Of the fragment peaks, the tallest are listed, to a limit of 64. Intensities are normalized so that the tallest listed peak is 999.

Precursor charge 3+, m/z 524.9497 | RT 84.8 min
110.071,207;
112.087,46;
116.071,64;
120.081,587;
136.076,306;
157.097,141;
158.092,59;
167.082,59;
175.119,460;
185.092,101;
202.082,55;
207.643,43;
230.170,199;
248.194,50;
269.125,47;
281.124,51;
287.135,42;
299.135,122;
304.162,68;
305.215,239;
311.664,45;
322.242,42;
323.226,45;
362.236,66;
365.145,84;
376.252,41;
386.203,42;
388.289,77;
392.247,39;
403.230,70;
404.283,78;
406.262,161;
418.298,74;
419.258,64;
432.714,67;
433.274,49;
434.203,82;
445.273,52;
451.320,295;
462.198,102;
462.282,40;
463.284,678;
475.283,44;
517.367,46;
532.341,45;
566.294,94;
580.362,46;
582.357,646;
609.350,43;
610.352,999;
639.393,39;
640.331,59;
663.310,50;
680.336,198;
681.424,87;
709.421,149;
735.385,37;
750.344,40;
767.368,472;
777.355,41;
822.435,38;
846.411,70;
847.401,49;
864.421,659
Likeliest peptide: (+304.21)-TGFVPSNYVER
Conf.: 0.99
Error: +0.3 ppm | Bond coverage: 10 of 10 | From protein: SH2/SH3 adapter protein NCK1 (NCK1, P16333) | Protein positions: 48-58 | Species: Homo sapiens | Precursor neutral mass: 1571.827 Da
Peak assignments:
| m/z | ion |
|---|---|
| 610.352 | b3 |
| 463.284 | b2 |
| 864.421 | y7 |
| 582.357 | a3 |
| 120.081 | immonium F |
| 767.368 | y6 |
| 175.119 | y1 |
| 136.076 | immonium Y |
| 305.215 | whole tag |
| 680.336 | y5 |
| 406.262 | b1 |
| 709.421 | b4 |
| 157.097 | PS-CO internal |
| 299.135 | PSN internal |
| 462.198 | PSNY internal |
| 185.092 | PS internal |
| 566.294 | y4 |
| 681.424 | a4 |
| 365.145 | SNY internal |
| 846.411 | y7-H2O |
| 403.230 | y3 |
| 304.162 | y2 |
| 432.714 | y7++ |
| 158.092 | y1-NH3 |
| 167.082 | PS-H2O internal |
| 202.082 | SN internal |
| 445.273 | b2-H2O |
| 281.124 | PSN-H2O internal |
| 663.310 | y5-NH3 |
| 847.401 | y7-NH3 |
| 112.087 | immonium R-NH3 |
| 386.203 | y3-NH3 |
| 287.135 | y2-NH3 |
| 750.344 | y6-NH3 |

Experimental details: Source organism: Homo sapiens. Digested with trypsin. Spectra were acquired by HCD fragmentation; the instrument was Orbitrap Exploris 480.